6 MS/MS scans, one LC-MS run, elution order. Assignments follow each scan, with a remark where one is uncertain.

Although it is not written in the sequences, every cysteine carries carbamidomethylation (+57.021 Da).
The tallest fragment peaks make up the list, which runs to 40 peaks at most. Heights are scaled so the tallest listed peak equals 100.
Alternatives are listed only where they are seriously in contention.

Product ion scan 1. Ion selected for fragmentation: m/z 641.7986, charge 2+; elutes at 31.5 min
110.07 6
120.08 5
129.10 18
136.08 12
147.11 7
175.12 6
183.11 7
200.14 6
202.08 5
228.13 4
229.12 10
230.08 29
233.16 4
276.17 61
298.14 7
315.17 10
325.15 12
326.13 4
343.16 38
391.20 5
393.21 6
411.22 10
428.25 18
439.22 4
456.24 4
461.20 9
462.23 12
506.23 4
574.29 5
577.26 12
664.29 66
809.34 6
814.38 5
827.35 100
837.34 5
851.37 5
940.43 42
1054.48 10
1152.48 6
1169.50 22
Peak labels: 136.08 (imm Y); 175.12 (y1); 200.14 (NL-CO internal); 202.08 (N[+0.9840]N-CO internal); 228.13 (NL internal); 229.12 (b2); 230.08 (N[+0.9840]N internal); 276.17 (y2); 315.17 (a3); 325.15 (b3-H2O); 326.13 (b3-NH3); 343.16 (b3); 391.20 (y3); 428.25 (a4); 439.22 (b4-NH3); 456.24 (b4); 462.23 (y4); 506.23 (N[+0.9840]NLY internal); 577.26 (y5); 664.29 (y6); 809.34 (y7-H2O); 827.35 (y7); 940.43 (y8); 1054.48 (y9); 1152.48 (y10-NH3); 1169.50 (y10)
Candidate: LN[+0.9840]NLYSDADTR
Posterior probability: 0.98
Mass error: -0.8 ppm
Explained intensity: 84%
Order not fixed by the main ion series: none

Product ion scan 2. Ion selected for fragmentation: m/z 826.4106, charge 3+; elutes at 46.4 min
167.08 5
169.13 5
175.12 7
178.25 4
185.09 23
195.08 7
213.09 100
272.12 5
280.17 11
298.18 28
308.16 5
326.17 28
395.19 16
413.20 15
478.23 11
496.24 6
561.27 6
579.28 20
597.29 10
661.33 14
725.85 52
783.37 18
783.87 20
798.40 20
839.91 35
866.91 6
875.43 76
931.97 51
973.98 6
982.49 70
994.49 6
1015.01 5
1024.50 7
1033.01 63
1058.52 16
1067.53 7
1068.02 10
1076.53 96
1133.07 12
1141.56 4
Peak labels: 175.12 (y1); 185.09 (a2); 195.08 (b2-H2O); 213.09 (b2); 298.18 (a3); 308.16 (b3-H2O); 326.17 (b3); 395.19 (b4-H2O); 413.20 (b4); 496.24 (b5-H2O); 597.29 (b6-H2O); 661.33 (y10^2); 725.85 (y11^2); 783.37 (y12^2); 783.87 (y12^2+i); 798.40 (y6); 839.91 (y13^2); 866.91 (y14-NH3^2); 875.43 (y14^2); 931.97 (y15^2); 973.98 (y16-NH3^2); 982.49 (y16^2); 994.49 (y8-NH3); 1024.50 (y17-NH3^2); 1033.01 (y17^2); 1067.53 (y18-H2O^2); 1068.02 (y18-NH3^2); 1076.53 (y18^2); 1133.07 (y19^2); 1141.56 (y9-NH3)
Candidate: [+26.0157]-EGLSTTLALDEYFGRPHQNFR
Posterior probability: 0.90
Mass error: -1.4 ppm
Explained intensity: 90%
Order not fixed by the main ion series: E1-G2, Y12-R15, P16-F20

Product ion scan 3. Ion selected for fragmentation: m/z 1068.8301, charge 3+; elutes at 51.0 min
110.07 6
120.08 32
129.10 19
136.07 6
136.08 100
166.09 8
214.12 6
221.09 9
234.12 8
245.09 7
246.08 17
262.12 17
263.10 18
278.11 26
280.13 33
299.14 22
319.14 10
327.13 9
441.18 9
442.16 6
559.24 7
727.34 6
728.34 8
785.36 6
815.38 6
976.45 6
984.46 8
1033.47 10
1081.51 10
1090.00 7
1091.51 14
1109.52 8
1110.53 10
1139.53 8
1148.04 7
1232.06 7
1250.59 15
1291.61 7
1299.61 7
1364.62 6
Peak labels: 110.07 (imm H); 120.08 (imm F); 136.08 (imm Y); 166.09 (y1); 214.12 (VN internal); 262.12 (y2-H2O); 263.10 (y2-NH3); 278.11 (YN internal); 280.13 (y2); 299.14 (YY-CO internal); 319.14 (NFG internal); 327.13 (YY internal); 441.18 (YYN internal); 559.24 (b5); 728.34 (b13^2); 785.36 (b14^2); 976.45 (b18-NH3^2); 1033.47 (b19-NH3^2); 1091.51 (b20^2); 1109.52 (b10); 1110.53 (b10+i); 1139.53 (b21-H2O^2); 1250.59 (b23^2); 1291.61 (b24-NH3^2); 1299.61 (b11)
Candidate: EDKADKDAHVW[+3.9949]GVNLDGNNVNFGVYYNF
Posterior probability: 0.40

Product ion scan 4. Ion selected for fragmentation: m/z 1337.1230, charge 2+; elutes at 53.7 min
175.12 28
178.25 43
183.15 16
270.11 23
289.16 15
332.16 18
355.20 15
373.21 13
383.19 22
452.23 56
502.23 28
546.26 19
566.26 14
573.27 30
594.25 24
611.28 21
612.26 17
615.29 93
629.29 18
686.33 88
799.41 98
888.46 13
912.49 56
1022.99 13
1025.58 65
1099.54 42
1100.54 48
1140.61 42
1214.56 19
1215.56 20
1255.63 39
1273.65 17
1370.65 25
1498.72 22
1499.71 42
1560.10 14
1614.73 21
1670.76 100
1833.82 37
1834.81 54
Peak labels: 175.12 (y1); 270.11 (b3-H2O); 289.16 (y2); 383.19 (b4-H2O); 452.23 (y3); 546.26 (PLYGD internal); 611.28 (b6-H2O); 612.26 (b6-NH3); 615.29 (y4); 629.29 (b6); 686.33 (y5); 799.41 (y6); 912.49 (y7); 1022.99 (y17^2); 1025.58 (y8); 1140.61 (y9); 1255.63 (y10); 1370.65 (y11); 1499.71 (y12); 1614.73 (y13); 1834.81 (y15)
Candidate: EASINNPLYGDEN[+0.9840]DDIILAYYNR
Posterior probability: 0.90
Other possibilities: EASINNPLYGDENDDIILAYYNR picked at isotope +1 (prob. 0.05)
Either deamidation, or the instrument picked a heavier isotope.
Mass error: +2.7 ppm
Explained intensity: 61%
Order not fixed by the main ion series: E1-N6, P7-L8, Y9-G10

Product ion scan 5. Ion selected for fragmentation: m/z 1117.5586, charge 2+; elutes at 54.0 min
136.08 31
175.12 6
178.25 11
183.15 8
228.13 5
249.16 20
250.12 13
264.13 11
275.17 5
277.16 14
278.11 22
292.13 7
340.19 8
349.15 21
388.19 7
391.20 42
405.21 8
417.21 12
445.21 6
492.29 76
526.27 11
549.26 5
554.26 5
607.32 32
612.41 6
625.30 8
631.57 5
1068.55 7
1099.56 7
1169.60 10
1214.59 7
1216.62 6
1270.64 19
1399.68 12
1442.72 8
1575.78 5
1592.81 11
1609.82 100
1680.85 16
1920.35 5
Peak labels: 136.08 (imm Y); 175.12 (y1); 228.13 (IN internal); 249.16 (a2); 250.12 (NY-CO internal); 277.16 (b2); 278.11 (NY internal); 340.19 (PLE internal); 349.15 (NYA internal); 391.20 (b3); 492.29 (y4); 526.27 (y9-NH3^2); 554.26 (b4); 607.32 (y5); 625.30 (b5); 1068.55 (y9); 1169.60 (y10); 1270.64 (y11); 1399.68 (y12); 1592.81 (y14-NH3); 1609.82 (y14); 1680.85 (y15)
Candidate: YINYAPLETTSNFIN[+0.9840]GFIR
Posterior probability: 0.99
Mass error: -1.3 ppm
Explained intensity: 79%
Order not fixed by the main ion series: Y1-I2, P6-L7, S11-I14, G16-I18

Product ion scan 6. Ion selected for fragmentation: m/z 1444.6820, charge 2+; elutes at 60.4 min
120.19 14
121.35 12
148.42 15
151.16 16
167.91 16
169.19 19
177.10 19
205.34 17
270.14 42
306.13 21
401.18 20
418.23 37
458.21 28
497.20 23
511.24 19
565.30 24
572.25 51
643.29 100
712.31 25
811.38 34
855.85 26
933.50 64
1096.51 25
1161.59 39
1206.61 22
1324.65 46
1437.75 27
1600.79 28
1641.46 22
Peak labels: 270.14 (b3); 401.18 (b4); 418.23 (y4); 458.21 (b5); 565.30 (y5); 572.25 (b6); 643.29 (b7); 712.31 (b8-H2O); 811.38 (b9-H2O); 933.50 (y9); 1161.59 (y11); 1324.65 (y12); 1437.75 (y13); 1600.79 (y14)
Candidate: [+26.0157]-TAAMGNASVAAEGMYLYNNPSALFGVDK
Posterior probability: 0.40

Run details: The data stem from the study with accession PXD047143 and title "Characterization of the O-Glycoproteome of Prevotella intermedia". Derived from Prevotella intermedia ATCC 25611 = DSM 20706. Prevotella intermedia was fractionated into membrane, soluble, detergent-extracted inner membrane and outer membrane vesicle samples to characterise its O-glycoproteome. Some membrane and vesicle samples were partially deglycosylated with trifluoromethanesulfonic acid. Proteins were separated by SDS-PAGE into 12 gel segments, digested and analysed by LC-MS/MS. Sample details: strain: ATCC 25611. For digestion, trypsin was used. Data acquired on Orbitrap Fusion Lumos.